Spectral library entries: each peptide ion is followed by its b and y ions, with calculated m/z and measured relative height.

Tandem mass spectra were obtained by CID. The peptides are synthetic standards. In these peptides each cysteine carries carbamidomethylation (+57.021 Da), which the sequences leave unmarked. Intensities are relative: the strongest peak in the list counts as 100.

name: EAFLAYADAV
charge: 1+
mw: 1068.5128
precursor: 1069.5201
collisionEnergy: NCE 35
#Ion m/z	Height	label
461.239	1	b4
532.277	9	b5
538.251	10	y5
609.288	7	y6
695.340	14	b6
722.372	5	y7
766.377	18	b7
869.440	7	y8
881.404	24	b8
940.477	25	y9
952.441	100	b9

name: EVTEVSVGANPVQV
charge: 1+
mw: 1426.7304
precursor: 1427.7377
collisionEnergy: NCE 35
#Ion m/z	Height	label
442.266	18	y4
556.309	31	y5
558.277	10	b5
627.346	23	y6
645.309	5	b6
684.367	82	y7
744.377	16	b7
783.436	56	y8
801.399	9	b8
870.468	93	y9
872.436	34	b9
969.536	48	y10
986.479	100	b10
1083.532	10	b11
1098.579	10	y11
1182.600	52	b12
1199.627	28	y12
1310.659	92	b13

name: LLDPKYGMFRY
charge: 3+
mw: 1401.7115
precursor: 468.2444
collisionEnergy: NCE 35
#Ion m/z	Height	label
227.175	11	b2
342.202	9	b3
482.739	2	y7^2+
485.251	1	y3
531.266	85	y8^2+
588.779	100	y9^2+
645.321	9	y10^2+
673.313	1	y5
836.376	1	y6

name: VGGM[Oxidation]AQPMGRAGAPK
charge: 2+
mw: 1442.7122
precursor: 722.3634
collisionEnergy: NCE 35
#Ion m/z	Height	label
244.166	15	y2
315.203	2	y3
361.154	4	b4
372.224	3	y4
432.191	3	b5
442.742	1	y9^2+
443.261	5	y5
536.755	2	b11^2+
542.290	6	y11^2+
560.250	14	b6
565.266	1	b12^2+
599.362	4	y6
600.784	9	b13^2+
615.808	3	y12^2+
644.318	10	y13^2+
649.311	3	b14^2+
656.384	12	y7
657.302	6	b7
672.829	8	y14^2+
787.424	3	y8
788.343	4	b8
884.477	100	y9
1001.466	5	b10
1012.536	9	y10
1072.503	4	b11
1083.573	8	y11
1129.524	5	b12
1200.561	54	b13

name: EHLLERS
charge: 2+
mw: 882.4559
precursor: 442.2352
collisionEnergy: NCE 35
#Ion m/z	Height	label
262.151	25	y2
267.109	33	b2
377.714	25	y6^2+
380.193	58	b3
389.714	17	b6^2+
391.194	50	y3
504.278	83	y4
617.362	100	y5

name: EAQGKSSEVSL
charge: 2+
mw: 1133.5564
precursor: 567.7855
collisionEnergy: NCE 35
#Ion m/z	Height	label
201.087	11	b2
219.134	86	y2
318.202	19	y3
329.146	5	b3
403.716	8	y8^2+
447.245	10	y4
458.722	28	b9^2+
467.746	47	y9^2+
502.238	100	b10^2+
503.264	47	y10^2+
514.262	14	b5
534.277	9	y5
601.294	5	b6
621.309	11	y6
688.326	4	b7
749.404	3	y7
806.425	37	y8
817.369	23	b8
916.437	91	b9
934.484	9	y9
1003.469	5	b10
1005.521	3	y10